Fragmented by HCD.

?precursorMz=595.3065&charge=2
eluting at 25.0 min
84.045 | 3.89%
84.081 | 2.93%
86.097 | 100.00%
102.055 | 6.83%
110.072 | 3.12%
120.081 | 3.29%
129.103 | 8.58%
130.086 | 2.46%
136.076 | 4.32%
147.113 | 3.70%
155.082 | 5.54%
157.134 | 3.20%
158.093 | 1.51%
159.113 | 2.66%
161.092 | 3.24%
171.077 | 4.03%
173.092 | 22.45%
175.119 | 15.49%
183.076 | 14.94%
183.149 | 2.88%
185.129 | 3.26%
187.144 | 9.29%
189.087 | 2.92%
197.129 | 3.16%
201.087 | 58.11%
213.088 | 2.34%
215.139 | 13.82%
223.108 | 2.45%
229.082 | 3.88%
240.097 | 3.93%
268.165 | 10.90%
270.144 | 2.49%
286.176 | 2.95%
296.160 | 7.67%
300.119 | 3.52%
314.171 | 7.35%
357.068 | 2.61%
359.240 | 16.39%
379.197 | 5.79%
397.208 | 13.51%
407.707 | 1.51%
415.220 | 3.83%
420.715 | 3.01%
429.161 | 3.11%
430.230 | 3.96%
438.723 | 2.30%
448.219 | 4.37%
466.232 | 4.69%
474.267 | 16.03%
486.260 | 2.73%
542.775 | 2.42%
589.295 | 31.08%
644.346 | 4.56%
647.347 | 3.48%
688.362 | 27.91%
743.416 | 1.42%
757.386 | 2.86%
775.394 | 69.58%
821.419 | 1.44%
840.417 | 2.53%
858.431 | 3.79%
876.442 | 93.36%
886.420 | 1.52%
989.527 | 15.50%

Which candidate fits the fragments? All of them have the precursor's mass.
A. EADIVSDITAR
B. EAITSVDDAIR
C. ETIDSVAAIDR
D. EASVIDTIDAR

B, sequence EAITSVDDAIR. Matched b and y fragment ions: 3 for A, 12 for B, 2 for C and 4 for D.

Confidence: 99%
Ions assigned:
  84.045 E-18 immonium
  86.097 L/I immonium
  102.055 a1
  157.134 int. AI-28
  158.093 y1-17
  161.092 int. TS-28
  171.077 int. TS-18
  173.092 a2
  175.119 y1
  183.076 b2-18
  185.129 int. AI
  187.144 int. IT-28
  189.087 int. TS
  197.129 int. IT-18
  201.087 b2
  215.139 int. IT
  286.176 a3
  296.160 b3-18
  314.171 b3
  359.240 y3
  379.197 y7-18^2+
  397.208 b4-18
  415.220 b4
  438.723 y8^2+
  474.267 y4
  486.260 y9-18^2+
  589.295 y5
  688.362 y6
  757.386 y7-18
  775.394 y7
  858.431 y8-18
  876.442 y8
  989.527 y9